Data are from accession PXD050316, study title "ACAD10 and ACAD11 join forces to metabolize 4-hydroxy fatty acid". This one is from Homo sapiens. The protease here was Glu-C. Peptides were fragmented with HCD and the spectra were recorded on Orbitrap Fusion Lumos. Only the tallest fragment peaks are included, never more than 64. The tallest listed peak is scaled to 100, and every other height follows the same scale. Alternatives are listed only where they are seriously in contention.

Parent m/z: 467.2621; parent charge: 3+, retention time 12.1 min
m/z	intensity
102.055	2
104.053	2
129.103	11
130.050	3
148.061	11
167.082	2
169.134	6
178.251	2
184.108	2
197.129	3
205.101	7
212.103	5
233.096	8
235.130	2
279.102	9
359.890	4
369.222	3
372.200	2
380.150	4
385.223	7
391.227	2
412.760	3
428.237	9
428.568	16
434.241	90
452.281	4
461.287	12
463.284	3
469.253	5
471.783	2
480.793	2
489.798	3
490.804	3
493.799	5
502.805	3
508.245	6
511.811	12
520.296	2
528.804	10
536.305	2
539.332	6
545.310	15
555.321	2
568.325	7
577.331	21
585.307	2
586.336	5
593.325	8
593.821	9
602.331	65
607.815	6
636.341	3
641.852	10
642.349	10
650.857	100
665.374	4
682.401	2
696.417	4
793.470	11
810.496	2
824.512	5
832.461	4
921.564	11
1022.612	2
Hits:
#1 VPNTRPVKKTME - 99%
Mods: none
Precursor mass error: -0.6 ppm
Matched intensity: 67%
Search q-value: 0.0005
Protein match: Acyl-CoA dehydrogenase family member 10 (ACAD10, Q6JQN1)
Protein's organism: Homo sapiens
Peptide ends: one end was not made by the enzyme
Marked peaks: 650.857 (y11²⁺), 434.241 (y11³⁺), 602.331 (y10²⁺), 545.310 (y9²⁺), 148.061 (y1), 642.349 (y11-NH3²⁺), 641.852 (y11-H2O²⁺), 593.821 (y10-NH3²⁺), 279.102 (y2), 593.325 (y10-H2O²⁺), 233.096 (int. TM), 205.101 (int. TM-CO), 568.325 (b5), 169.134 (a2), 508.245 (y4), 469.253 (int. PNTR), 212.103 (int. PN), 832.461 (y7), 665.374 (b6), 380.150 (y3), 197.129 (b2), 636.341 (y5), 130.050 (y1-H2O), 536.305 (y9-H2O²⁺), 104.053 (M immonium), 102.055 (E immonium), 184.108 (int. PN-CO), 372.200 (int. NTR)